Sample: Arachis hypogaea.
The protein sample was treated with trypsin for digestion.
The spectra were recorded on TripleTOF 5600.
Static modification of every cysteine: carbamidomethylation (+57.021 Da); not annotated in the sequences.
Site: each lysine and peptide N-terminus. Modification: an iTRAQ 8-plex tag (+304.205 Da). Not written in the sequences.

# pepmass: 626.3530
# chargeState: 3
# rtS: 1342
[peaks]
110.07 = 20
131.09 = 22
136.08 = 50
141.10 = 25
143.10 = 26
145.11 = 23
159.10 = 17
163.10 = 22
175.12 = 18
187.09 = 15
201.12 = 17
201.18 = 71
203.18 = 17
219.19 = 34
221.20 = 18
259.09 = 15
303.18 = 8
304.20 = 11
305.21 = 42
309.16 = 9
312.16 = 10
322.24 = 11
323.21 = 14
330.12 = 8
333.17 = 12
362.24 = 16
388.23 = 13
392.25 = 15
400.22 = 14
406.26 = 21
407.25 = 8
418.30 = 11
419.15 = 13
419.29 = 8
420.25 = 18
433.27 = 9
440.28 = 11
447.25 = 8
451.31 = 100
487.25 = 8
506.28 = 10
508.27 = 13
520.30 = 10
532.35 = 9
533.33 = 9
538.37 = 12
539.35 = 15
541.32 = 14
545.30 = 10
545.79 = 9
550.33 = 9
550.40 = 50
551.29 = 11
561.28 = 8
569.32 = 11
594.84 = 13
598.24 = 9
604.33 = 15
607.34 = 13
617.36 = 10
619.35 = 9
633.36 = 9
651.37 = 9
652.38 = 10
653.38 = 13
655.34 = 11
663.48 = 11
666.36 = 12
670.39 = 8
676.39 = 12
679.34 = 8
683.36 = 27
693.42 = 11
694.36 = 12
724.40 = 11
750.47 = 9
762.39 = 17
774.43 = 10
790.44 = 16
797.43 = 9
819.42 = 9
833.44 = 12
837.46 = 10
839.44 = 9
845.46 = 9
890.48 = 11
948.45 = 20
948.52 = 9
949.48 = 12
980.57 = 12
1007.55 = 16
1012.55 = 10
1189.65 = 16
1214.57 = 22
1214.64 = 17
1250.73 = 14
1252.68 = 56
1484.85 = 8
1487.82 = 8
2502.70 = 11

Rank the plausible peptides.
TYNLTDSDLVK - confident

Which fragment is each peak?
- 136.08: imm. Y
- 406.26: b1
- 433.27: y5 2+
- 451.31: y1
- 541.32: y7 2+
- 550.40: y2
- 569.32: b2
- 663.48: y3
- 683.36: b3
- 980.57: y6
- 1214.57: b8